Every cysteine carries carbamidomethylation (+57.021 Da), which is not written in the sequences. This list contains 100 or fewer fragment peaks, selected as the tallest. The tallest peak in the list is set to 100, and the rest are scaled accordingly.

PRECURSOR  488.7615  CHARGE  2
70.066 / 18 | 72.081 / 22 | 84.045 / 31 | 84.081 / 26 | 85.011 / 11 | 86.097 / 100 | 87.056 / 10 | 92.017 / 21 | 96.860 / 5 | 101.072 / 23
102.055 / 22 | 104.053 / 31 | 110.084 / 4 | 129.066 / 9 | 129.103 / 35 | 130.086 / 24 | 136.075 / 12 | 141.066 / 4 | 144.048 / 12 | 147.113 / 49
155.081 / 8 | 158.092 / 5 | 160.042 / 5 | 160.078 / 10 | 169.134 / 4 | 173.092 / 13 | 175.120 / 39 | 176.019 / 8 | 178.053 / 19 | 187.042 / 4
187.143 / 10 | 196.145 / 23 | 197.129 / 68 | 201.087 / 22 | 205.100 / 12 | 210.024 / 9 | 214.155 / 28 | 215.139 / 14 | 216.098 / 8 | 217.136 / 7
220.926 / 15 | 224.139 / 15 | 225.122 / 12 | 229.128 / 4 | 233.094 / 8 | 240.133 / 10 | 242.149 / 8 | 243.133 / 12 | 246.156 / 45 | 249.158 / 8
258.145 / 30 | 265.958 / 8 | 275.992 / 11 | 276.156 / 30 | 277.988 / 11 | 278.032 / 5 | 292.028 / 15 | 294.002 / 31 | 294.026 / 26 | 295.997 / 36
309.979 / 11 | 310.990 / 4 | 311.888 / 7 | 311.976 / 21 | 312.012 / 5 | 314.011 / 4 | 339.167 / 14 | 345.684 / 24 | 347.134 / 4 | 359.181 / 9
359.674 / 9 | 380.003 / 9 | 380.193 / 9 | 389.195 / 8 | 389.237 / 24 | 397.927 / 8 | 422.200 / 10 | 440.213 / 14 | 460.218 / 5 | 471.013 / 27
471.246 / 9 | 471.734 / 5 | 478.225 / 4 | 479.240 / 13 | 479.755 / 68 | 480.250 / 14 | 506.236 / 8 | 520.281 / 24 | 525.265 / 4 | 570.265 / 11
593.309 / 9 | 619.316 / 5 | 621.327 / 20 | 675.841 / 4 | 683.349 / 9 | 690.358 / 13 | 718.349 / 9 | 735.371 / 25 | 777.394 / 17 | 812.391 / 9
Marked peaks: 84.045: E-H2O immonium, 84.081: K-NH3 immonium, 86.097: L/I immonium, 87.056: N immonium, 101.072: a(1), 102.055: E immonium, 104.053: M immonium, 129.103: y(1)-H2O, 130.086: y(1)-NH3, 147.113: y(1), 214.155: a(2), 224.139: b(2)-H2O, 225.122: b(2)-NH3, 242.149: b(2), 258.145: y(2)-H2O, 276.156: y(2), 339.167: b(3)-NH3, 359.181: y(6)-H2O(2+), 359.674: y(6)-NH3(2+), 389.237: y(3), 440.213: b(4)-NH3, 479.755: precursor-H2O(2+), 480.250: precursor-NH3(2+), 520.281: y(4), 570.265: b(5)-H2O, 621.327: y(5), 683.349: b(6)-H2O, 718.349: y(6)-NH3, 735.371: y(6), 812.391: b(7)-H2O
Best match: QLNTMLEK
Certainty: 99%
Chemical formula: C41H73N11O14S
Monoisotopic mass: 975.5059 Da
Precursor error: +2.6 ppm
Share of listed intensity explained: 45%
Bonds covered: 6 of 7
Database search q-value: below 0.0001
Observed mass: 975.508 Da
Order not shown by the fragments: Q1-L2

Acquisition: Organism: Pseudomonas aeruginosa PAO1. Sample conditions: strain: PAO1; material: cell lysate; medium: iron-starvation medium. Digestion enzyme: trypsin. MS instrument: Q Exactive.